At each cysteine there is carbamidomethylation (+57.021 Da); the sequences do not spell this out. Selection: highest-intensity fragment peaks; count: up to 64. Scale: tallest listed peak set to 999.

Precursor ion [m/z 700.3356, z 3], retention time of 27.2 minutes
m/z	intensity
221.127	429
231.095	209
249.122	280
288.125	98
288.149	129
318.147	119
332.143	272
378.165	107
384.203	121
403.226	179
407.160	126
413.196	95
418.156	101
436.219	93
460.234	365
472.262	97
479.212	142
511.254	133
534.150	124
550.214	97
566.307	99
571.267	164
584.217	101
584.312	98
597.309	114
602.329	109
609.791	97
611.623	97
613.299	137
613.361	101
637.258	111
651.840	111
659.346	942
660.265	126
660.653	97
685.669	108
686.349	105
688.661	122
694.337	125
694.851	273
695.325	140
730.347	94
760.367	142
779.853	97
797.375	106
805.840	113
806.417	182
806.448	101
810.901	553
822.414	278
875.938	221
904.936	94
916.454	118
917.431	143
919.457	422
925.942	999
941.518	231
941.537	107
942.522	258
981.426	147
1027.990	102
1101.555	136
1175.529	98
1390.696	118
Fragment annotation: 659.35 [y5+] | 941.52 [y8+] | 1101.56 [y9+] | 694.85 [y12++] | 760.37 [y13++] | 810.90 [y14++] | 925.94 [y16++] | 249.12 [b2+] | 479.21 [b4+] | 221.13 [a2+] | 694.34 [prec-H2O+++] | 332.14 [int. TET] | 378.17 [int. FTE] | 407.16 [int. TMSS] | 566.31 [int. PGKPW] | 942.52 [y8+ M+1]
Proposed peptide: TFTETMSSLCPGKPWQTK (90%)
Modified residues: only the fixed ones | Molecular formula: C92H143N23O29S2 | Calculated monoisotopic mass: 2097.9863 Da | Bonds covered: 7 of 17 | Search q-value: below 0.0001 | Taxon: Mus musculus | Order not shown by the fragments: T1-F2, T3-E4, S7-L9, P11-K13, P14-K18

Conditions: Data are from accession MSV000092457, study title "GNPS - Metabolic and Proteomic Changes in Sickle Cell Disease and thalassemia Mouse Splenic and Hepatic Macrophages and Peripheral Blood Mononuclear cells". Derived from Mus musculus. Sample conditions: material: spleen macrophages; health: beta-thalassemia; genotype: Hbbth3/+ (heterozygous beta1/beta2 globin deletion). The peptides result from digestion with trypsin. Run on timsTOF Pro 2.